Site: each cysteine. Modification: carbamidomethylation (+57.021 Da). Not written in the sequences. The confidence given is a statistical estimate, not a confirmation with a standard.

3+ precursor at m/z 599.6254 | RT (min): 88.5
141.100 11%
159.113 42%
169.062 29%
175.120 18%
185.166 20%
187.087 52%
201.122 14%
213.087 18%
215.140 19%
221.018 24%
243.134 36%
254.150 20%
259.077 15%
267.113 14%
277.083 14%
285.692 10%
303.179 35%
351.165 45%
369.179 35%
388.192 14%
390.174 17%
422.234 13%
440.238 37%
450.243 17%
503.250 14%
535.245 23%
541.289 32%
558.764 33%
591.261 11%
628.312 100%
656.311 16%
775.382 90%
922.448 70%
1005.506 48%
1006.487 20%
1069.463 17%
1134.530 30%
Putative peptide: EGLSVLEM(+15.99)FFSTHGAR (very high)
Mods: oxidation on M8; Calculated mass: 1795.8563 Da; Error: -1.1 ppm; Matched intensity: 59%; Protein: DNA-directed RNA polymerase subunit beta' (rpoC, Q04IK7); Location: 769-784; Species: Streptococcus pneumoniae; Precursor neutral mass: 1795.854 Da
Assigned peaks:
| m/z | ion |
|---|---|
| 169.06 | b2-H2O |
| 175.12 | y1 |
| 201.12 | LS internal |
| 215.14 | LE-CO internal |
| 243.13 | LE internal |
| 277.08 | EM(+15.99) internal |
| 303.18 | y3 |
| 369.18 | b4-H2O |
| 388.19 | y7 2+ |
| 440.24 | y4 |
| 503.25 | y9-CH4SO 2+ |
| 535.25 | y9 2+ |
| 541.29 | y5 |
| 591.26 | y10-NH3 2+ |
| 628.31 | y6 |
| 656.31 | y11 2+ |
| 775.38 | y7 |
| 922.45 | y8 |
| 1134.53 | y10-CH4SO |

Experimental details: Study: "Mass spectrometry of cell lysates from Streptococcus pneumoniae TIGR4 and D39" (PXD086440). Species listed for the study: Streptococcus pneumoniae TIGR4 and Streptococcus pneumoniae D39. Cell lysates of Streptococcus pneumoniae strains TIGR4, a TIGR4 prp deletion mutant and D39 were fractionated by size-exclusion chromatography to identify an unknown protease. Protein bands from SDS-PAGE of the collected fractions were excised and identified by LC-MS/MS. The enzyme used for digestion was trypsin. Note that the instrument was Q Exactive HF.